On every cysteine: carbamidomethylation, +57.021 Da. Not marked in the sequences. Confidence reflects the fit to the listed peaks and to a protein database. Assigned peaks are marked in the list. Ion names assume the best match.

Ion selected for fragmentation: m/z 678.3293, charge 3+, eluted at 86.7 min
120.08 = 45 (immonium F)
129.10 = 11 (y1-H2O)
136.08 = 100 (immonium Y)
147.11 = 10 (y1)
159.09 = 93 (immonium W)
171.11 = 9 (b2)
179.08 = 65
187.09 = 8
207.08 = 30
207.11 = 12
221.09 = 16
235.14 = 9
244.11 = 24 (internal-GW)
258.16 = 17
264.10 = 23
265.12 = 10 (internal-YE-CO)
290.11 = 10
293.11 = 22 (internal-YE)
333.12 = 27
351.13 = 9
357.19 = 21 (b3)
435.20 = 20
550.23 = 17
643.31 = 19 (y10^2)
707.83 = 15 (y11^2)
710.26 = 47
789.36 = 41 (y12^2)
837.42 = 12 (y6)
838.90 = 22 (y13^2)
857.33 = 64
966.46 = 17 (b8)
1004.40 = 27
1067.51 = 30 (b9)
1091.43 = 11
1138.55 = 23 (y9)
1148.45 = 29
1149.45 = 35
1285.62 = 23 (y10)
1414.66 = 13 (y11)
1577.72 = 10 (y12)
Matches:
1) LGWVYEFATEENQRYK (confidence 99%)
Mods: none; Formula: C94H133N23O28; Monoisotopic mass: 2031.9690 Da; Precursor mass error: -1.5 ppm; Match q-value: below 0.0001; Protein match: Protein yippee-like (LOC113508560, A0A7E5X4T3); Residues: 80-95; Organism: Trichoplusia ni; Precursor neutral mass: 2031.966 Da; Residues the ladder does not order: L1-G2, E11-Y15

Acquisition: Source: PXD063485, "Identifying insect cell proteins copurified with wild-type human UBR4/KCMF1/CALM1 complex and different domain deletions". Material from Trichoplusia ni was analysed. Complexes overexpressed in High Five cells, purified by HisTrap and size-exclusion chromatography; in-solution urea denaturation, DTT/IAA, digestion with trypsin, LysC or AspN (semi-specific N-terminal search); Orbitrap Exploris 480. Sample details: strain: High Five cells; material: purified recombinant human UBR4/KCMF1/CALM1 complex with copurified insect proteins; extract: HisTrap affinity and size-exclusion purification. Proteolytic enzyme: trypsin. Which instrument and fragmentation? Orbitrap Exploris 480 and HCD.